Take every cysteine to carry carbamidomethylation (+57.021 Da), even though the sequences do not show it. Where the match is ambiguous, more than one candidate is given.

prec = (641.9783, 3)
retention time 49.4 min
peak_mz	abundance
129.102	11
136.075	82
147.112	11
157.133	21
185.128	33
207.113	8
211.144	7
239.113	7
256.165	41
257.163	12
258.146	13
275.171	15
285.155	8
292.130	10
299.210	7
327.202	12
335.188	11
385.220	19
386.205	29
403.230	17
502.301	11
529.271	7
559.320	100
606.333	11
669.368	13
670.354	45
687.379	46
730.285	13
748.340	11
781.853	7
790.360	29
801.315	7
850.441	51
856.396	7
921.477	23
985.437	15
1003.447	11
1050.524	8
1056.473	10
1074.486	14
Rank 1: LAAAW[+15.9949]GGSGSEAYQGVQQK (confidence 0.70)
Observed mass: 1922.913 Da
Peak labels: 129.102 (y1-18) | 136.075 (imm Y) | 147.112 (y1) | 157.133 (a2) | 185.128 (b2) | 256.165 (b3) | 257.163 (y2-18) | 258.146 (y2-17) | 275.171 (y2) | 285.155 (internal-QGV) | 292.130 (internal-YQ) | 299.210 (a4) | 327.202 (b4) | 385.220 (y3-18) | 386.205 (y3-17) | 403.230 (y3) | 502.301 (y4) | 559.320 (y5) | 670.354 (y6-17) | 687.379 (y6) | 790.360 (y15-18^2) | 850.441 (y7) | 856.396 (b10-18) | 921.477 (y8) | 985.437 (b11-18) | 1003.447 (b11) | 1050.524 (y9) | 1056.473 (b12-18) | 1074.486 (b12)

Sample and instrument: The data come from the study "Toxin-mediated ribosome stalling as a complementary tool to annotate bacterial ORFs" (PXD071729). The sample originates from Mycobacterium tuberculosis H37Rv. The proteins had been digested by trypsin. Which instrument? Orbitrap Eclipse.